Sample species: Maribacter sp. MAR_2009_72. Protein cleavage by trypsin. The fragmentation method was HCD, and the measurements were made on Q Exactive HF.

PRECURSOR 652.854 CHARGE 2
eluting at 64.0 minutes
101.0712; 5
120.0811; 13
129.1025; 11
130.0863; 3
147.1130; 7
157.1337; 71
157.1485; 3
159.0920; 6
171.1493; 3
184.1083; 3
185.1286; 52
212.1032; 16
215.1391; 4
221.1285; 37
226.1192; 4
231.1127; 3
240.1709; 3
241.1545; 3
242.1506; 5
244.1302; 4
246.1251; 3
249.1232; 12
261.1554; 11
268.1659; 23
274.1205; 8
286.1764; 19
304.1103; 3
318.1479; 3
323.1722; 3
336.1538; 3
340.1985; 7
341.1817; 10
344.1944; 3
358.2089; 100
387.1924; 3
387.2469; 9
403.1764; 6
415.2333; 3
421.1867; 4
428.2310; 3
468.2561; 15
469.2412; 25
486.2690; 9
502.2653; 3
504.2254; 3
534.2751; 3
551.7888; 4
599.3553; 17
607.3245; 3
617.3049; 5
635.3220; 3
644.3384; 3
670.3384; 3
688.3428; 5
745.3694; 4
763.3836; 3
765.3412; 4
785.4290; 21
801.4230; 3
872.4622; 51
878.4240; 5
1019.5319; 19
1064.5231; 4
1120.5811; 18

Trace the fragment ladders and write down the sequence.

The precursor's neutral mass is 1303.693 Da, given m/z 652.854 and charge 2+.

Series: y; read from: C-terminus; start: water plus a proton (19.018):
y1 147.1130: +128.0952 = K
y2 261.1554: +114.0424 = N
y3 358.2089: +97.0535 = P
y4 486.2690: +128.0601 = Q
y5 599.3553: +113.0863 = L/I
y6 785.4290: +186.0737 = W
y7 872.4622: +87.0332 = S
y8 1019.5319: +147.0697 = F
y9 1120.5811: +101.0492 = T
Spacing between the final y ion and MH+: 184.12 = a gap that fits A + L/I (order open)

b ladder (N-terminus first), start = proton (1.007):
b2 185.1286: +184.1213 = a gap that fits A + L/I (order open)
b3 286.1764: +101.0478 = T

These steps get as far as [184.1213]TFSWLQPNK, leaving the gaps open. I and L are not distinguished.

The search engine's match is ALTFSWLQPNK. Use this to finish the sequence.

AL accounts for the 184.1213 gap (calc. 184.121).
The whole peptide comes to 1303.692 Da, against 1303.693 measured.

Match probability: 99%
Explained peaks: y3 358.2089, a2 157.1337, b2 185.1286, y7 872.4622, internal TF-CO 221.1285, y4-NH3 469.2412, b3-H2O 268.1659, y6 785.4290, b3 286.1764, y8 1019.5319, y9 1120.5811, y5 599.3553, internal PN 212.1032, y4-H2O 468.2561, imm. F 120.0811, internal TF 249.1232, y1-H2O 129.1025, y2 261.1554, y3-NH3 341.1817, y4 486.2690, internal SW 274.1205, y3-H2O 340.1985, y1 147.1130, imm. W 159.0920, internal FSW-H2O 403.1764, imm. Q 101.0712, internal LQ 242.1506, b6-H2O 688.3428, internal LT 215.1391, y9-H2O++ 551.7888, internal QP 226.1192, internal FSW 421.1867, y2-NH3 244.1302, b7-H2O 801.4230, y1-NH3 130.0863, internal TFS 336.1538, internal WLQ 428.2310, internal SW-CO 246.1251, internal TFS-H2O 318.1479, b5-H2O 502.2653, precursor-NH3++ 644.3384, b4-H2O 415.2333, internal TF-H2O 231.1127, internal FSWL 534.2751, internal PN-CO 184.1083